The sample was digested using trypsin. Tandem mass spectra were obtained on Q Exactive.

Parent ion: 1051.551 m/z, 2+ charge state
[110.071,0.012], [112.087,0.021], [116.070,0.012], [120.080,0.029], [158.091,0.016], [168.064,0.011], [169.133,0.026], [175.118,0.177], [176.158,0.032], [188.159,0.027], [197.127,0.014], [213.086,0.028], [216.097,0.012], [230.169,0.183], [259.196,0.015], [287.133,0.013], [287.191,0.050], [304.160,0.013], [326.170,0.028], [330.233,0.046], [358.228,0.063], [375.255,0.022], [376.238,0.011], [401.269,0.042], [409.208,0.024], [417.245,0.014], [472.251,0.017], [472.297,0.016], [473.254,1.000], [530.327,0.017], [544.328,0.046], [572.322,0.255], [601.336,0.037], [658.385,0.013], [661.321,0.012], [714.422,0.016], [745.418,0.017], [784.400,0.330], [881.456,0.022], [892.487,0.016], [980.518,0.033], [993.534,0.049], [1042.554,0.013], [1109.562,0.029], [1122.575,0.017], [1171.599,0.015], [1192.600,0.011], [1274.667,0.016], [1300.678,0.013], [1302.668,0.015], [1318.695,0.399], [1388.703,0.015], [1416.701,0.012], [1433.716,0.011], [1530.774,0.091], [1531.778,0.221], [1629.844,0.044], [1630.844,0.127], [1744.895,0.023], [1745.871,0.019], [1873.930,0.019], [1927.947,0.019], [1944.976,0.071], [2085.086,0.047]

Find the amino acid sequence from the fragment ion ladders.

The precursor ion (m/z 1051.551, charge 2+) has a neutral mass of 2101.087 Da.

y-ion ladder, read starting at the C-terminus, from H2O plus a proton (19.018):
y1 175.118: +156.100 = R
y2 304.160: +129.042 = E
y3 417.245: +113.085 = L/I
y4 530.327: +113.082 = L/I
y5 658.385: +128.058 = Q
y6 745.418: +87.033 = S
y7 892.487: +147.069 = F
y8 993.534: +101.047 = T
y9 1122.575: +129.041 = E
y11 1318.695: +196.120 = possibly P + V (order not shown)
y12 1433.716: +115.021 = D
y13 1530.774: +97.058 = P
y14 1629.844: +99.070 = V
The gap from the last y ion to the whole peptide (MH+) is 472.25, which corresponds to possibly D + Q, or E + N, or G + W, after taking off the terminal +229.16 (order not shown)

b fragments, read from the N-terminus, starting with one proton (1.007):
b1 287.191: +286.184 = G with the terminal +229.16
b2 358.228: +71.037 = A
b3 473.254: +115.026 = D
b4 572.322: +99.068 = V
b6 784.400: +212.078 = possibly D + P (order not shown)
b7 881.456: +97.056 = P
b8 980.518: +99.062 = V
b9 1109.562: +129.044 = E

The spectrum matches (+229.16)-GADVPDPVETFSQLIER, whose calculated mass is 2101.089 Da. The masses do not tell L from I, so that choice is not read from the ladders.

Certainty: 0.99
Assigned peaks:
  112.087 imm. R-NH3
  120.080 imm. F
  158.091 y1-NH3
  169.133 internal-VP-CO
  175.118 y1
  197.127 internal-VP
  213.086 internal-PD
  216.097 internal-SQ
  230.169 tag ion
  259.196 a1
  287.133 y2-NH3
  287.191 b1
  304.160 y2
  326.170 internal-PVE
  330.233 a2
  358.228 b2
  409.208 internal-VPDP
  417.245 y3
  473.254 b3
  530.327 y4
  544.328 a4
  572.322 b4
  658.385 y5
  661.321 internal-PVETFS
  745.418 y6
  784.400 b6
  881.456 b7
  892.487 y7
  980.518 b8
  993.534 y8
  1109.562 b9
  1122.575 y9
  1192.600 b10-H2O
  1300.678 y11-H2O
  1318.695 y11
  1416.701 y12-NH3
  1433.716 y12
  1530.774 y13
  1629.844 y14